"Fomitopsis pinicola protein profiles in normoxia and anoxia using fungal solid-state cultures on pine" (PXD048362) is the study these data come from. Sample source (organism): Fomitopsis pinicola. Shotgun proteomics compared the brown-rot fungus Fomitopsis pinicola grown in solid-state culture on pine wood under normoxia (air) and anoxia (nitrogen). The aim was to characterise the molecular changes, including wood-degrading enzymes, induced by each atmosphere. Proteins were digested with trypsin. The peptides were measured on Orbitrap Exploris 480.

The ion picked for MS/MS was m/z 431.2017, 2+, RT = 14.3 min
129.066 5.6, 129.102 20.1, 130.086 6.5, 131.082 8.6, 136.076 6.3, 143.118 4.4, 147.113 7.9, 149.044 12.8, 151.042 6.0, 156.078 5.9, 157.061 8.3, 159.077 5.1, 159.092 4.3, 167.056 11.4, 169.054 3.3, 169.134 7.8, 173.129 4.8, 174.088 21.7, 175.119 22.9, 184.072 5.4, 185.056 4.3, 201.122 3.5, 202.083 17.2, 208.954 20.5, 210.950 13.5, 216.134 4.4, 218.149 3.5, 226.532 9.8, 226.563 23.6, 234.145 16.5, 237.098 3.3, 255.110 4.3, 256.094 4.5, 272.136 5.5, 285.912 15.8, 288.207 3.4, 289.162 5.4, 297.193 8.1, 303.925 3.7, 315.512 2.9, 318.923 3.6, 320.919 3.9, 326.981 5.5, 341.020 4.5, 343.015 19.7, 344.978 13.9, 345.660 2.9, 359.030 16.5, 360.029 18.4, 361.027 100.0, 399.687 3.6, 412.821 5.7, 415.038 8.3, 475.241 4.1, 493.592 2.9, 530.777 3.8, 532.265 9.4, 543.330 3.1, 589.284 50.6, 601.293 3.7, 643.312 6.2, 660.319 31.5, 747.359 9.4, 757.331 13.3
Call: NSAGGWNR
Certainty: firm, 99%
Other contenders: n/a
Error: -0.1 ppm
Intensity explained: 29%
Protein: Multifunctional fusion protein (FOMPIDRAFT_1060130, S8E819)
Observed mass: 860.389 Da
Order taken from the database: none
Fragment annotation: {"175.119": "y1", "289.162": "y2", "475.241": "y3", "532.265": "y4", "589.284": "y5", "660.319": "y6", "747.359": "y7", "202.083": "b2", "272.136": "y2-NH3", "184.072": "b2-H2O", "185.056": "b2-NH3", "255.110": "b3-H2O", "256.094": "b3-NH3", "174.088": "a2", "159.092": "imm(W)"}